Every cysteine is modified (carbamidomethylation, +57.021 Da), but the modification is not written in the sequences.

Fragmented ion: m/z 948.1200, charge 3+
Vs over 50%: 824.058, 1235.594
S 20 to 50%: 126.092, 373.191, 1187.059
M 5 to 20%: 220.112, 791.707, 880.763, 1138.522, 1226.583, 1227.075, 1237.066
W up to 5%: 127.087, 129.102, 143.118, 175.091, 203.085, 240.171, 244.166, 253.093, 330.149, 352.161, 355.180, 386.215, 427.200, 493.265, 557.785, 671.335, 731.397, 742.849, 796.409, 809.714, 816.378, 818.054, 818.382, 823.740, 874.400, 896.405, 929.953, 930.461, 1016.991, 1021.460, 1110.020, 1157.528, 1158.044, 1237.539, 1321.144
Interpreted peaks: 386.22 (y3 +PNR), 493.27 (y9(2+)), 557.79 (y10(2+) +E), 742.85 (y14(2+)), 816.38 (y15(2+) +F), 929.95 (y17(2+) +NL), 1016.99 (y19(2+) +SS), 1110.02 (y21(2+) +GE), 1138.52 (y22(2+) +G), 1187.06 (y23(2+) +P), 1235.59 (y24(2+) +P), 824.06 (y24(3+)), 373.19 (b3 +[+42.0106]-AMK), 796.41 (y7-NH3), 1226.58 (y11-NH3), 1227.08 (y24-NH3(2+)), 355.18 (b3-H2O), 930.46 (y17(2+) M+1)
Putative IDs:
#1 [+42.0106]-AMKPPGGESSNLFGSPEEATPSSRPNR | 80%
#2 AMK[+42.0106]PPGGESSNLFGSPEEATPSSRPNR | 10%
The site of the modification is ambiguous.
Protein match: Jupiter microtubule associated homolog 2 (JPT2, Q9H910)

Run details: The sample was prepared from Homo sapiens. Protein digestion was performed with trypsin. The fragments were produced by HCD.